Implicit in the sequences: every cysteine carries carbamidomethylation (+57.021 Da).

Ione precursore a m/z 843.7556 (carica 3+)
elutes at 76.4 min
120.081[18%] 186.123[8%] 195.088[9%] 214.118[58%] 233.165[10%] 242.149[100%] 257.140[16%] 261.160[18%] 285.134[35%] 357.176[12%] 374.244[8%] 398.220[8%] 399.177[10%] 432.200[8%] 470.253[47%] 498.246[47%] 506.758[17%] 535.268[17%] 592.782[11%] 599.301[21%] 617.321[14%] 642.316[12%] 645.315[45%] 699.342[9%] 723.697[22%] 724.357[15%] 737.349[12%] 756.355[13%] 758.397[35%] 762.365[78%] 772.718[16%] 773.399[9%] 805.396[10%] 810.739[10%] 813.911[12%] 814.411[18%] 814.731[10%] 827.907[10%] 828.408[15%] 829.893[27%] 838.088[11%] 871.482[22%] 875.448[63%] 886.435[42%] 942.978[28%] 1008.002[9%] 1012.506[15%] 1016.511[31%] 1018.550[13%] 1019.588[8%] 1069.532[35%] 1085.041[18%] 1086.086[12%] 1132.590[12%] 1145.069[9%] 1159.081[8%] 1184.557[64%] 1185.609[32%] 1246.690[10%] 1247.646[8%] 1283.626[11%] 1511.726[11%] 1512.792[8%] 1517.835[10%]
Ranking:
1) VNFHFILFNNVDGHLYELDGR(+10.01), near certain
Modifications: a heavy SILAC label on R21 | Precursor mass error: -1.0 ppm | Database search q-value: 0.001 | Source protein: Ubiquitin carboxyl-terminal hydrolase isozyme L1 (UCHL1, P09936) | Order taken from the database: E17-L18, G20-R21
Peak identities: 120.081 immonium F, 186.123 a2, 195.088 GH internal, 214.118 b2, 233.165 FI-CO internal, 242.149 y2, 257.140 FH-CO internal, 261.160 FI internal, 285.134 FH internal, 357.176 y3, 374.244 FIL internal, 398.220 HFI internal, 399.177 NFH internal, 432.200 FHF internal, 470.253 a4, 498.246 b4, 506.758 y8^2+, 535.268 y9^2+, 592.782 y10^2+, 599.301 y5, 617.321 a5, 642.316 y11^2+, 645.315 b5, 699.342 y12^2+, 723.697 y18^3+, 756.355 y13^2+, 758.397 b6, 762.365 y6, 772.718 y19^3+, 810.739 y20^3+, 827.907 b14^2+, 828.408 b14^2+ isotope, 829.893 y14^2+, 838.088 p-NH3^3+, 871.482 b7, 875.448 y7, 886.435 y15^2+, 942.978 y16^2+, 1008.002 y17-NH3^2+, 1012.506 y8, 1016.511 y17^2+, 1018.550 b8, 1069.532 y9, 1085.041 y18^2+, 1132.590 b9, 1184.557 y10, 1283.626 y11

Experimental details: The sample originates from Homo sapiens. Conditions of this sample: material: kidney cells; treatment: proteasome inhibitor MG132; dose: 1 mM; time: 16 hours; medium: SILAC DMEM with 10% dialyzed fetal bovine serum; extract: K-ε-GG ubiquitin remnant peptide enrichment; method: SILAC (heavy Arg10/Lys6 vs light), Orbitrap Elite; silac mix: ASB11 overexpression (heavy) vs empty vector (light). The proteins were cleaved with trypsin. Ion dissociation was performed by HCD.